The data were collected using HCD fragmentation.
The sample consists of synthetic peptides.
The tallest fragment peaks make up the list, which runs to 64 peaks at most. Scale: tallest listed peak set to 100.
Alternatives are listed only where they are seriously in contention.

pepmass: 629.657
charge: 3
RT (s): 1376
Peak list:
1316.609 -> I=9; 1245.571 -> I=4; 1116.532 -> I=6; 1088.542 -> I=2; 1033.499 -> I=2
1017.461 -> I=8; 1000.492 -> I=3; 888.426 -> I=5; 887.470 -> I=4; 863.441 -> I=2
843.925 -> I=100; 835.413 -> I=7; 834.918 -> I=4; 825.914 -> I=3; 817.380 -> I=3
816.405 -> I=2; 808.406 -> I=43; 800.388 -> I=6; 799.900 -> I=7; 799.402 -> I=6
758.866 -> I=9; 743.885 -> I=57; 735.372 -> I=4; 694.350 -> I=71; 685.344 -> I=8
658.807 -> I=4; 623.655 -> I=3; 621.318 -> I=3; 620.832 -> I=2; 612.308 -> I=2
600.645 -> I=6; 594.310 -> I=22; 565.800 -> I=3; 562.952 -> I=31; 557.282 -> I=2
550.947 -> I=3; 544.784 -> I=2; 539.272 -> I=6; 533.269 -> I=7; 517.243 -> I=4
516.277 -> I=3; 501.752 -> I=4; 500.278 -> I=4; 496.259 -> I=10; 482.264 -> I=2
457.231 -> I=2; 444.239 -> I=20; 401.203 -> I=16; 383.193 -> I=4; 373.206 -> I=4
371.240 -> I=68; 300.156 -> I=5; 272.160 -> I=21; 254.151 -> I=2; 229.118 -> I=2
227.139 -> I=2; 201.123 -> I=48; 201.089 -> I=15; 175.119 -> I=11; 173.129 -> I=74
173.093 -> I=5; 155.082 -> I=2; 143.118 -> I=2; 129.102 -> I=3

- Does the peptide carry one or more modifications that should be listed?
  None.

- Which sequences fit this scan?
  SLAEVEAGKDASSRDPVR (confidence 0.99)

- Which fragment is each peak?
  843.925 = y16++, 173.129 = a2, 694.350 = y13++, 371.240 = y3, 743.885 = y14++, 201.123 = b2, 808.406 = y15++, 562.952 = y16+++, 594.310 = y11++, 272.160 = b3, 444.239 = y8++, 401.203 = b4, 201.089 = internal AE, 175.119 = y1, 758.866 = b15++, 685.344 = y13-H2O++, 835.413 = y16-NH3++, 799.900 = y15-NH3++, 799.402 = y7-NH3, 539.272 = y15+++, 600.645 = y17+++, 300.156 = internal AEV, 173.093 = internal AE-CO, 735.372 = y14-NH3++, 373.206 = a4, 834.918 = y16-H2O++, 383.193 = b4-H2O, 887.470 = y8, 501.752 = y9++, 1000.492 = b10, 565.800 = y10++, 621.318 = y12-NH3++, 623.655 = precursor-H2O+++, 229.118 = internal EV, 254.151 = b3-H2O, 482.264 = b5-H2O, 557.282 = y10-NH3++